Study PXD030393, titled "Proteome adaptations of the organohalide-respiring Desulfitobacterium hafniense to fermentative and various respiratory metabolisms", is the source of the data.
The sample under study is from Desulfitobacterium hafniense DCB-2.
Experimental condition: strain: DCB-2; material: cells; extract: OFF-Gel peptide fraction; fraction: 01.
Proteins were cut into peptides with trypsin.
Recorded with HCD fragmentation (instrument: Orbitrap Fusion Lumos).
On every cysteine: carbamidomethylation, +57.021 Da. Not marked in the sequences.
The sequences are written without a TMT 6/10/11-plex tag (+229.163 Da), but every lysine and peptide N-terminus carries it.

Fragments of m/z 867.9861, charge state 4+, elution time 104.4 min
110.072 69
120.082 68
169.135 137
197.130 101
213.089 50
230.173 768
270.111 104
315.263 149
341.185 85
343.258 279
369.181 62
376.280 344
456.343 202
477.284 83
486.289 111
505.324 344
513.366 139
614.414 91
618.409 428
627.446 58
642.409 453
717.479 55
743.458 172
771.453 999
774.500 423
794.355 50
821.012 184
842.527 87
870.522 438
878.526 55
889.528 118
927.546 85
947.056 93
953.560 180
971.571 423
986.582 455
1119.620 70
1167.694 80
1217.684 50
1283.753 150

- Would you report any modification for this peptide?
  Yes, it bears oxidation on M11.

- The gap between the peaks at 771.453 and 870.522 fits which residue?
  The gap comes to 99.069. The residue that fits is valine (V), residue mass 99.068.

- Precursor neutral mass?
  The m/z less the proton mass (1.00728), all multiplied by 4, is 3467.915 Da.

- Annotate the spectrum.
  376.280 [y1], 505.324 [y2], 618.409 [y3], 717.479 [y4], 774.500 [y5], 889.528 [y6], 986.582 [y7], 1283.753 [y10], 821.012 [y11++], 878.526 [y12++], 947.056 [y13++], 343.258 [b1], 456.343 [b2], 513.366 [b3], 642.409 [b4], 771.453 [b5], 870.522 [b6], 971.571 [b7], 1167.694 [b9], 953.560 [b7-H2O], 315.263 [a1], 614.414 [a4], 743.458 [a5], 842.527 [a6], 169.135 [internal PV-CO], 197.130 [internal PV], 213.089 [internal PD], 270.111 [internal PDG], 369.181 [internal PDGV], 110.072 [imm H], 120.082 [imm F], 230.173 [whole tag]

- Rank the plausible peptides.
  ILGEEVTPVFM(ox)DHDKPSLPDGVLEK [almost certain, 99%]

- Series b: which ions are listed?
  b1, b2, b3, b4, b5, b6, b7 and b9.

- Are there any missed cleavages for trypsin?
  None present.

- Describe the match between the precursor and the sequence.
  Error +9.3 ppm vs. calculated m/z 867.9780.